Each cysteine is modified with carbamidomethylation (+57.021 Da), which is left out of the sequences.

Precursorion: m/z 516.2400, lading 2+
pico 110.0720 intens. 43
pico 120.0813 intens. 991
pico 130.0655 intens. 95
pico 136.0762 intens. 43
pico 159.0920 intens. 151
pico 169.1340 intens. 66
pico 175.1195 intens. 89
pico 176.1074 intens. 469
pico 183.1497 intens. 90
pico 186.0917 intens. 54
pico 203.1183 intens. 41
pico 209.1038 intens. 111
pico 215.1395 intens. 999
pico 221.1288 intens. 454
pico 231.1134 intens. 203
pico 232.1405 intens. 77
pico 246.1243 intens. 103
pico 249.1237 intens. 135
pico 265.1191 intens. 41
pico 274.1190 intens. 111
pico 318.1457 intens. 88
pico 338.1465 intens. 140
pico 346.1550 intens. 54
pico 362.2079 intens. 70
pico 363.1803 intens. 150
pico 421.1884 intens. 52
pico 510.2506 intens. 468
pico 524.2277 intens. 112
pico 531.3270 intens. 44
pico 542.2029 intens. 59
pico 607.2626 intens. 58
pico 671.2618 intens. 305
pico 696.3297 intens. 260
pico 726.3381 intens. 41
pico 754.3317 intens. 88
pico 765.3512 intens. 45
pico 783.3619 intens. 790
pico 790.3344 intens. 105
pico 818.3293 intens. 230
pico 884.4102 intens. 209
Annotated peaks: 175.1195: y1+ +R; 232.1405: y2+ +G; 363.1803: y3+ +M; 510.2506: y4+ +F; 696.3297: y5+ +W; 783.3619: y6+ +S; 884.4102: y7+ +T; 249.1237: b2+ +FT; 346.1550: y3-NH3+; 765.3512: y6-H2O+; 231.1134: b2-H2O+; 318.1457: b3-H2O+; 221.1288: a2+; 246.1243: int(SW-CO); 274.1190: int(SW); 421.1884: int(SWF); 120.0813: imm F; 159.0920: imm W
Candidates, best first: {"FTSWFMGR": "90%"}
Modified residues: none
Matched intensity: 57%

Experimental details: The origin of the sample is Homo sapiens. Sample details: strain: HEK293T; material: cells; method: Q Exactive, data-dependent MS/MS. Digestion protease: trypsin. Fragmentation was done with HCD.